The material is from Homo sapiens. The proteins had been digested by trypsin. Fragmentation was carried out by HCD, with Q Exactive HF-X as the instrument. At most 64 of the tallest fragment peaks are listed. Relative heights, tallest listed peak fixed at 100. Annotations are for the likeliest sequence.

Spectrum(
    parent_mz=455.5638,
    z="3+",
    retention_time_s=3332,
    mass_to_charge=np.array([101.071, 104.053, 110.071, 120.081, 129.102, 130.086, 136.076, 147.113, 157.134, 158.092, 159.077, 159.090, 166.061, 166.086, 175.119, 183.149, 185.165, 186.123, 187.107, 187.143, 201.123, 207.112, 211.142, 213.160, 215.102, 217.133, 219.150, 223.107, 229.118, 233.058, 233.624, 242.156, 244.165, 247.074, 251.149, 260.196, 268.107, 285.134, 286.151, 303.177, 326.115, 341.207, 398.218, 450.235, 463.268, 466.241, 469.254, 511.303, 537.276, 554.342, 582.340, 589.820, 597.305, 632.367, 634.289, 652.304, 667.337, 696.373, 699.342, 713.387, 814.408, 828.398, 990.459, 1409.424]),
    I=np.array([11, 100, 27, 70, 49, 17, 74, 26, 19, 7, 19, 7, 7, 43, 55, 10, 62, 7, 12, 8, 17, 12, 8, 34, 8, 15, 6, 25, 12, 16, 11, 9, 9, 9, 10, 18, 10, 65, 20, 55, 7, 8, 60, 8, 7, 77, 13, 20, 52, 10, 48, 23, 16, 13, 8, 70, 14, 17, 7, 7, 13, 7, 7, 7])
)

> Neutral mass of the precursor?
1363.670 Da, the result of (m/z minus 1.00728) times 3.

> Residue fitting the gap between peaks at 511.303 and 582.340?
The gap amounts to 71.037; the matching residue is alanine (A) at residue mass 71.037.

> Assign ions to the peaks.
101.071 -> Imm-Q | 104.053 -> Imm-M | 110.071 -> Imm-H | 120.081 -> Imm-F | 136.076 -> Imm-Y | 158.092 -> y1-NH3 | 175.119 -> y1 | 233.624 -> y3^2 | 247.074 -> internal-MD | 251.149 -> internal-HL | 285.134 -> b2 | 286.151 -> y2-NH3 | 303.177 -> y2 | 398.218 -> b3 | 466.241 -> y3 | 511.303 -> b4 | 537.276 -> y4 | 554.342 -> a5 | 582.340 -> b5 | 634.289 -> y5-H2O | 652.304 -> y5 | 713.387 -> b6

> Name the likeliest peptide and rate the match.
FHLIAMDAYQR (confidence 99%)